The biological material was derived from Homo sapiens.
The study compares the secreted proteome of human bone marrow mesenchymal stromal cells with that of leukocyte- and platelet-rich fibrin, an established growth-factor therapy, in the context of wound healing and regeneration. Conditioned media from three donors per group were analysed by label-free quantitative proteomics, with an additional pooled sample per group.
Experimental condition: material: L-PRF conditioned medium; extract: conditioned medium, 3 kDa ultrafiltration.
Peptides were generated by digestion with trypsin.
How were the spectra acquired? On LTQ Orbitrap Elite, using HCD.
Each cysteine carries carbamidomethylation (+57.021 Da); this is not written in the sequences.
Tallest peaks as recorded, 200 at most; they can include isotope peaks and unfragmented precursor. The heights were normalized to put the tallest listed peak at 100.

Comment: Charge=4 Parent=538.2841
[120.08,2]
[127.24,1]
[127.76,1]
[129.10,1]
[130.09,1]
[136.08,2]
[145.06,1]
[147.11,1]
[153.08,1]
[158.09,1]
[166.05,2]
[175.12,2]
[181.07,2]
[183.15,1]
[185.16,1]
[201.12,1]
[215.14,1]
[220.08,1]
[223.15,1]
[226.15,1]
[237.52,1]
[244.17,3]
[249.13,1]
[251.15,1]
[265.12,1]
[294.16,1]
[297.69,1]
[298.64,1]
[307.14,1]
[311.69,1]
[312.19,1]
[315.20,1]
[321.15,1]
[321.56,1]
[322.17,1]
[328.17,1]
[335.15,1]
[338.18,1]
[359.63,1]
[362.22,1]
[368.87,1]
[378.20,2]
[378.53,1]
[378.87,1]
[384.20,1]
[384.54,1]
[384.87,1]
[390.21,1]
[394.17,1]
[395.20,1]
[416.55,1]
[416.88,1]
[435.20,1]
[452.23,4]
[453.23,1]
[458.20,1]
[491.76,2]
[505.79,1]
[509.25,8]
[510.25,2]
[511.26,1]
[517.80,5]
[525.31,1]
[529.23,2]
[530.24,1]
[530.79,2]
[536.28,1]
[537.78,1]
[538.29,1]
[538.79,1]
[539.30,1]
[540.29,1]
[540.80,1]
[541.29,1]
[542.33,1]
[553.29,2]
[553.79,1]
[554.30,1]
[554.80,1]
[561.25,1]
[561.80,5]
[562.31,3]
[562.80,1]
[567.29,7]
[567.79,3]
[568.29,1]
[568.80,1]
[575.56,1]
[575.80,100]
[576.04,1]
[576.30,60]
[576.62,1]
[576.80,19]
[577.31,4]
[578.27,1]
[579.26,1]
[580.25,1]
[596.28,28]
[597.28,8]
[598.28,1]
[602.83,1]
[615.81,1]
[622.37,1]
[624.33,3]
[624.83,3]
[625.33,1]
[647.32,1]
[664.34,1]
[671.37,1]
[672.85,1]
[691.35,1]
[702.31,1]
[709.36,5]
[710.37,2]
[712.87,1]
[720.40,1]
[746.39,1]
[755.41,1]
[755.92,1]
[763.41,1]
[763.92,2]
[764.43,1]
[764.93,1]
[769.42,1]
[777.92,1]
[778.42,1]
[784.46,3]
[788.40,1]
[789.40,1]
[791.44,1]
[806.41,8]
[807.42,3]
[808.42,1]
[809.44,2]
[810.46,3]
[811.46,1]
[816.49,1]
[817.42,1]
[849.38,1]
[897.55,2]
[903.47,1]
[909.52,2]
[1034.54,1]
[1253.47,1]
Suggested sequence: (carb)-REEAPSLRPAPPPISGGGYR
Confidence in the match: fair, 75%
Not ruled out: something unlisted (speculative, 25%)
Observed mass: 2149.107 Da
Matched peaks: {"136.08": "immonium Y", "145.06": "SG internal", "158.09": "y1-NH3", "175.12": "y1", "201.12": "SL internal", "265.12": "b4^2", "298.64": "y6^2", "321.15": "y2-NH3", "328.17": "b8^3", "338.18": "y2", "384.20": "b10^3", "384.54": "b10^3 13C", "384.87": "b10^3 13C2", "395.20": "y3", "416.55": "b11^3", "416.88": "b11^3 13C", "435.20": "y4-NH3", "452.23": "y4", "453.23": "y4 13C", "458.20": "b3", "491.76": "b8^2", "509.25": "y5", "510.25": "y5 13C", "529.23": "b4", "530.24": "b4 13C", "536.28": "y11^2", "567.29": "b10-NH3^2", "567.79": "b10-NH3^2 13C", "568.29": "b10-NH3^2 13C2", "568.80": "b10-NH3^2 13C3", "575.80": "b10^2", "576.30": "b10^2 13C", "576.80": "b10^2 13C2", "577.31": "b10^2 13C3", "578.27": "y6-H2O", "579.26": "y6-NH3", "596.28": "y6", "597.28": "y6 13C", "598.28": "y6 13C2", "615.81": "b11-NH3^2", "622.37": "PSLRPA internal", "624.33": "b11^2", "624.83": "b11^2 13C", "625.33": "b11^2 13C2", "664.34": "b12-NH3^2", "672.85": "b12^2", "691.35": "y7-H2O", "709.36": "y7", "710.37": "y7 13C", "712.87": "b13-NH3^2", "769.42": "b14-NH3^2", "777.92": "b14^2", "778.42": "b14^2 13C", "788.40": "y8-H2O", "789.40": "y8-H2O 13C", "806.41": "y8", "807.42": "y8 13C", "808.42": "y8 13C2", "903.47": "y9"}